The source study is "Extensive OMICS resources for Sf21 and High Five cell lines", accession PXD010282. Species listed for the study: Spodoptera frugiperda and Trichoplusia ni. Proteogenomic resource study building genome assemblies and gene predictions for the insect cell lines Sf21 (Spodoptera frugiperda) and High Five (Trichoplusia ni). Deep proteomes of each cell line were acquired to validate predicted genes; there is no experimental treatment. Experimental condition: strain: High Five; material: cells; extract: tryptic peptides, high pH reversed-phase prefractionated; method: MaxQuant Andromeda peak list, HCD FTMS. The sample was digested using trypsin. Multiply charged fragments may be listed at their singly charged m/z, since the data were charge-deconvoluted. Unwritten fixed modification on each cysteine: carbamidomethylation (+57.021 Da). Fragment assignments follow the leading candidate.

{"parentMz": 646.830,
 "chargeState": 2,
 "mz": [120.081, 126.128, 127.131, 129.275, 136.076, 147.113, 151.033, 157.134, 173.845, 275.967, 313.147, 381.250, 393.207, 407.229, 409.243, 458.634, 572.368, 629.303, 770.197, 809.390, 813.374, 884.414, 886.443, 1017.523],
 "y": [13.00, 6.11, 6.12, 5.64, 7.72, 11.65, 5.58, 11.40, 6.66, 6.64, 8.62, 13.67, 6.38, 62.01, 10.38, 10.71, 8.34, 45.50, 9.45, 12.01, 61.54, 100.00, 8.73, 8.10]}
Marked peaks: y(1)+ +K = 147.113; y(3)+ +PY = 407.229; y(7)+ = 813.374; y(8)+ +A = 884.414; b(4)+ = 409.243; b(9)+ = 886.443; a(4)+ = 381.250; Imm-F = 120.081; Imm-Y = 136.076
Possible identities:
1. [Gln->pyro-Glu]-QLAIAGFSDPYK, strong, 90%
PTMs: cyclisation to pyroglutamate on the N-terminus; Chemical formula: C61H89N13O18; Calculated mass: 1291.6449 Da; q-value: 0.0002; Measured neutral mass: 1291.645 Da; Residues the ladder does not order: Q1-I4, G6-D9, P10-Y11